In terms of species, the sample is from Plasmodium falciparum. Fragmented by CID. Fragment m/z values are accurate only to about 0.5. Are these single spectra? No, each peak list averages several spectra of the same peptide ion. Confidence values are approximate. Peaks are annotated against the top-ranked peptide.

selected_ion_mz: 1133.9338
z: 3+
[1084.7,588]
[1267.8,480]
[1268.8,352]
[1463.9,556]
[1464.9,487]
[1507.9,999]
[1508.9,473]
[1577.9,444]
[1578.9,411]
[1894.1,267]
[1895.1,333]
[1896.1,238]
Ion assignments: y11 at 1267.8, y11 M+1 at 1268.8, b14 at 1463.9, b14 M+1 at 1464.9, y15 at 1577.9, y15 M+1 at 1578.9, b18 at 1894.1, b18 M+1 at 1895.1
Candidate: TVNTALEIVNLHASPYVAPAAAIIEMAESYLK
P(correct): 60%
Not ruled out: another sequence or form, probability 40%